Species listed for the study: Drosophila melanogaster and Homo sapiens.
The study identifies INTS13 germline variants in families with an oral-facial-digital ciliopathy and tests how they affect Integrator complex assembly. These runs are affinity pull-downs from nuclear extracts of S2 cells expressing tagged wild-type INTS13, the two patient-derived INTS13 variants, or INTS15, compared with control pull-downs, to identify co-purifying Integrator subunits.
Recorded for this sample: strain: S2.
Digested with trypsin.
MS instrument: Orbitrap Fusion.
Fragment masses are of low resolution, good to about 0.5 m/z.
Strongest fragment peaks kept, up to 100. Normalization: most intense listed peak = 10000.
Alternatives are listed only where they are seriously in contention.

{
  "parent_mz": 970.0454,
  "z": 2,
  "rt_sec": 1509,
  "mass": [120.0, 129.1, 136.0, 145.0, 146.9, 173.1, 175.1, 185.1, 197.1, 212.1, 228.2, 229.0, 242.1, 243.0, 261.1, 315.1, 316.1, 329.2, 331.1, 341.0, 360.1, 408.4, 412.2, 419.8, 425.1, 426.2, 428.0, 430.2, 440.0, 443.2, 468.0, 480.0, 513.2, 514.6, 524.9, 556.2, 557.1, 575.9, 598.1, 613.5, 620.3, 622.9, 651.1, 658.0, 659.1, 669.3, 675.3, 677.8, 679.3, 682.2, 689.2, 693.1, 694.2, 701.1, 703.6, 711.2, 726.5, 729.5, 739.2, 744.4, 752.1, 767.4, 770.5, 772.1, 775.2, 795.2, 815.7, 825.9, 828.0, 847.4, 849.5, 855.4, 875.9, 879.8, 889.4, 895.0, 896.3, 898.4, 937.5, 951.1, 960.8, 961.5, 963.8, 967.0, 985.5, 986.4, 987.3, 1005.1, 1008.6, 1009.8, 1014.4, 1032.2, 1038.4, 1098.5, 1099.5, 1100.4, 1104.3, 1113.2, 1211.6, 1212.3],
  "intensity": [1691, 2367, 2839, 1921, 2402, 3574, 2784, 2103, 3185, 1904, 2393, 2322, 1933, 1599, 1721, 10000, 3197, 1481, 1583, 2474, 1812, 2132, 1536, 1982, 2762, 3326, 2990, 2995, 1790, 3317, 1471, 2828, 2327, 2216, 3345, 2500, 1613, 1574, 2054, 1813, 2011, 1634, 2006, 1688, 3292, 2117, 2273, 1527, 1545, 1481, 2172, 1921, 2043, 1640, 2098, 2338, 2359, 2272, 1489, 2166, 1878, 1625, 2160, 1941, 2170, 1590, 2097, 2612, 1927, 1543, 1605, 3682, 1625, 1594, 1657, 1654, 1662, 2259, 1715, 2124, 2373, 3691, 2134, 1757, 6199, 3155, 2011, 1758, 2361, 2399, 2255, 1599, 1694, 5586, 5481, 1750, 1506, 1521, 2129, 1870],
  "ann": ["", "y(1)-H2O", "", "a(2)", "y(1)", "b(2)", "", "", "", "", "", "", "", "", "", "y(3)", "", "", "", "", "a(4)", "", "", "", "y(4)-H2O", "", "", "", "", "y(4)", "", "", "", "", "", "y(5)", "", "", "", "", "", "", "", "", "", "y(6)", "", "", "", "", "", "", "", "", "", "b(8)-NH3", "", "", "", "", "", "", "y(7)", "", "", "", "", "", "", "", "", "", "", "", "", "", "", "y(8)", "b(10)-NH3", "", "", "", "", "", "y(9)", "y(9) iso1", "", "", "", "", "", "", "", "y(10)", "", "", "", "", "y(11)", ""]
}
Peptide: TATNSGPVIISQTIIQPAK (99%)
Mods: none; Theoretical neutral mass: 1938.0786 Da; Precursor mass error: -1.2 ppm; Explained intensity: 25%; Bonds covered: 11 of 18; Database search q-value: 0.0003; From protein: Negative elongation factor A (Nelf-A, Q86NP2); Observed mass: 1938.076 Da; Order not shown by the fragments: T1-A2, T3-V8, P17-A18